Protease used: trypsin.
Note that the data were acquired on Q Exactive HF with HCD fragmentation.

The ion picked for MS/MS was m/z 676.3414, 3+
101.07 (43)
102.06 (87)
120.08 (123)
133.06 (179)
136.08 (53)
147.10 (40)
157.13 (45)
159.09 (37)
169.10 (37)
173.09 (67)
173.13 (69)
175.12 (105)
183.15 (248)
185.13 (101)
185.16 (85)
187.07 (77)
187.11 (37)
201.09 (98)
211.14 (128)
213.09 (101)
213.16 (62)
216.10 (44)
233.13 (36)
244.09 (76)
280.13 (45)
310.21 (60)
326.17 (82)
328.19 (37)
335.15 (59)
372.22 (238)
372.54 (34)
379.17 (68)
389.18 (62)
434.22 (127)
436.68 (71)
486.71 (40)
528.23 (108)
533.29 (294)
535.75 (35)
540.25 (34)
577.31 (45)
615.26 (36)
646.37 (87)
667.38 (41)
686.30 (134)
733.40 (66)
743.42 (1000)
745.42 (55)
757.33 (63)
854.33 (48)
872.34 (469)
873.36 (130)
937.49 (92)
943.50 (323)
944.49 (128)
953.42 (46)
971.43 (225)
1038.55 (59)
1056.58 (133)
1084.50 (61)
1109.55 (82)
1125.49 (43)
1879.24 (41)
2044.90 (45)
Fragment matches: 102.06 Imm-E, 157.13 internal-LA-28, 173.09 internal-AE-28, 175.12 y1, 183.15 internal-PI-28, 185.13 internal-LA, 185.16 internal-VL-28, 187.07 internal-AD, 201.09 internal-AE, 211.14 internal-PI, 213.09 b2, 213.16 internal-VL, 310.21 internal-PIV, 326.17 b3, 328.19 internal-DVL, 335.15 y2, 372.22 y6^2, 434.22 y3, 528.23 b5, 533.29 y4, 615.26 b6, 646.37 y5, 686.30 b7, 743.42 y6, 757.33 b8, 943.50 y8, 953.42 b10-18, 971.43 b10, 1056.58 y9
Ranking:
1. PDISDSAADVLAEPIVVC[Carbamidomethyl]R (near certain, 99%)
PTMs: carbamidomethylation on C18; Elemental formula: C86H143N23O31S; Mass error: -0.9 ppm; Backbone bonds with an ion: 14 of 18